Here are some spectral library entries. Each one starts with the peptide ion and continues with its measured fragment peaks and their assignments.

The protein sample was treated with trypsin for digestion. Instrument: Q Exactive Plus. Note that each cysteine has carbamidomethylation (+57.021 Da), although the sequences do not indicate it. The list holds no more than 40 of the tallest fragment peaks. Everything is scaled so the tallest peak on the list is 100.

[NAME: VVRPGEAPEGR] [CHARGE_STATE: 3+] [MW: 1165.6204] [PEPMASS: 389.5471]
              peak_mz    relative abundance            annotation
=================================================================
               84.045                    19        immonium E-H2O
               84.081                    56
               86.097                    54
              102.055                    18            immonium E
              110.072                    80
              112.087                    12        immonium R-NH3
              120.081                    19
              129.102                    58
              130.086                    24
              136.076                    15
              147.113                    33
              171.149                    34                    a2
              175.119                    23                    y1
              187.107                    17
              217.082                    30
              223.155                    21
              229.622                    44                  y4^2
              232.140                    62                    y2
              239.150                    20
              240.134                    11
              251.150                    38
              258.145                    16
              284.125                    12          internal PGE
              355.246                    14                    b3
              356.071                    18
              361.183                    39                    y3
              440.224                    17                y4-H2O
              458.235                   100                    y4
              484.748                    20                  y9^2
              527.244                    25
              529.273                    12                    y5
              534.281                    31                 y10^2
              539.294                    13
              610.368                    27                    a6
              633.295                    13
              638.361                    98                    b6
              640.328                    26
              681.401                    14                    a7
              709.398                    23                    b7
              812.387                    18                    y8
Conf.: firm

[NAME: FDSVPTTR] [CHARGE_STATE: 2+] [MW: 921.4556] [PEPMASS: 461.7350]
              peak_mz    relative abundance            annotation
=================================================================
               70.066                    19            immonium P
               72.081                    19            immonium V
               84.045                     6
               84.081                    11
               86.097                    21
              101.071                     5
              102.055                     6
              104.053                     8
              110.071                    13
              120.081                    84            immonium F
              129.102                    12
              130.086                     5
              136.076                    25
              147.113                    10
              159.113                     7
              175.119                    12                    y1
              191.117                     4
              200.139                     4
              217.097                    15
              235.107                    24                    a2
              235.143                    18
              237.636                     4                  y4^2
              251.150                     5
              263.103                    34                    b2
              276.167                     6                    y2
              332.123                    29                b3-H2O
              350.134                    15                    b3
              359.028                    14
              403.195                     6
              429.087                     5
              456.255                     4                y4-H2O
              457.238                    11                y4-NH3
              474.266                   100                    y4
              526.249                     5
              573.334                     7                    y5
              642.355                     4                y6-H2O
              643.344                    10                y6-NH3
              659.363                     4
              660.366                    55                    y6
              775.395                    19                    y7
Conf.: firm

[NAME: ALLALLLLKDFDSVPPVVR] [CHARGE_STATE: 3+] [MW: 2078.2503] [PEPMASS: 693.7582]
              peak_mz    relative abundance            annotation
=================================================================
              157.133                    13                    a2
              159.092                     2
              175.119                     3                    y1
              185.128                    19                    b2
              199.180                     4        internal LL-CO
              227.175                    11           internal LL
              242.185                     3           internal LK
              253.190                     4
              256.165                     3
              284.184                    12                  y5^2
              298.212                    22                    b3
              341.253                     4                    a4
              366.275                     3
              369.250                    15                    b4
              383.299                     3
              411.296                    10         internal LLAL
              437.309                     3
              470.307                    23                    y4
              482.334                    13                    b5
              524.382                     3
              550.336                     3                y5-NH3
              567.360                   100                    y5
              595.414                    17                    b6
              666.429                     3                    y6
              708.498                     8                    b7
              753.460                    18                    y7
              868.481                     9                    y8
             1015.553                    10                    y9
             1130.579                    13                   y10
             1258.688                     9                   y11
Conf.: firm

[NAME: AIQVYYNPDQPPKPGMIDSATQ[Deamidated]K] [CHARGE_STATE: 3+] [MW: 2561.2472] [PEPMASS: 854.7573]
              peak_mz    relative abundance            annotation
=================================================================
              182.129                    10
              183.112                    15
              185.128                    38                    b2
              200.139                    27        internal QV-CO
              212.103                     9           internal NP
              226.155                    19           internal PK
              228.133                    20           internal QV
              230.113                     9
              242.149                    13           internal IQ
              258.143                    11                y2-H2O
              263.139                     9           internal VY
              278.113                    14           internal YN
              313.186                   100                    b3
              323.207                    38          internal PPK
              327.131                    13           internal YY
              341.145                    36          internal PDQ
              377.203                    15                    y3
              391.196                    12          internal QVY
              412.254                    30                    b4
              441.177                    16          internal YYN
              455.187                    12         internal NPDQ
              535.272                    19                    y5
              650.292                     8                    y6
              685.358                    10
              685.853                    25                 y13^2
              741.368                    15             y14-NH3^2
              836.438                    15
              912.944                    14                 y17^2
              994.476                    19                 y18^2
             1047.511                    22
             1048.499                    58                   y10
             1076.004                    20                 y19^2
             1125.539                    10                 y20^2
             1176.575                    11
             1273.640                    28                   y12
             1352.680                    11               y13-H2O
             1369.700                    29
             1370.697                    99                   y13
             1481.726                    12               y14-NH3
             1710.834                    15                   y16
Conf.: firm